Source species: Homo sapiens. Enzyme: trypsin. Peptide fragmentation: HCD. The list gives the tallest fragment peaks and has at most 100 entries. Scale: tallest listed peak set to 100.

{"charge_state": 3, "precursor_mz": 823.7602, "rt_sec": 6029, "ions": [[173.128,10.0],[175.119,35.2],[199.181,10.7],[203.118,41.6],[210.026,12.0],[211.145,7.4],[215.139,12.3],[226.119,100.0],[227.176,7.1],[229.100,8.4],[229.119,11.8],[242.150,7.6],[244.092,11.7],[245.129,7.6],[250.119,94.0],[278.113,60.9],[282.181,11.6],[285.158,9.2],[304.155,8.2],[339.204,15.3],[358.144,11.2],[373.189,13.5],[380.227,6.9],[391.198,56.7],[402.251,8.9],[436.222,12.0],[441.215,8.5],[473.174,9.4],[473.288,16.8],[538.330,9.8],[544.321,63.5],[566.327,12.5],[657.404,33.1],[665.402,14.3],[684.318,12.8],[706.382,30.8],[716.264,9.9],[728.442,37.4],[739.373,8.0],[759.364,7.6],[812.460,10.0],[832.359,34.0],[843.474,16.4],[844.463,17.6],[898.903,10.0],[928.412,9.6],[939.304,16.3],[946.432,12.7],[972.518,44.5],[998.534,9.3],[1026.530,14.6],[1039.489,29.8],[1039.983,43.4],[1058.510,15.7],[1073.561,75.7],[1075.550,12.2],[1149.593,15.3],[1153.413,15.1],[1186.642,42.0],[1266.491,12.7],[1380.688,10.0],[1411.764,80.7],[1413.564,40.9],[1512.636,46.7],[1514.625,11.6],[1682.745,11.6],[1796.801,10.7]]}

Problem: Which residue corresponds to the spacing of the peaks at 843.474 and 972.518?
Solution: A gap of 129.044 fits glutamate (E), residue mass 129.043.

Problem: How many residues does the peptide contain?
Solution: Number of residues: 23.

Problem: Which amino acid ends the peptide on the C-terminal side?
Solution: R, arginine.

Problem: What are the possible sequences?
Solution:
  QSGVDDMVLLPQITEDAIAANLR | 0.99

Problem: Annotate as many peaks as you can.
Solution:
175.119	y(1)
245.129	a(3)
339.204	int. LPQ
402.251	y(3)
473.288	y(4)
544.321	y(5)
657.404	y(6)
684.318	int. PQITED
706.382	y(13)++
716.264	b(7)-NH3
728.442	y(7)
832.359	b(8)
843.474	y(8)
928.412	b(9)-NH3
972.518	y(9)
1058.510	b(10)
1073.561	y(10)
1186.642	y(11)
1411.764	y(13)

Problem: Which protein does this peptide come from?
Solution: Unconventional myosin-If (MYO1F, O00160), residues 16 to 38.

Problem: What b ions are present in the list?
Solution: b8 and b10.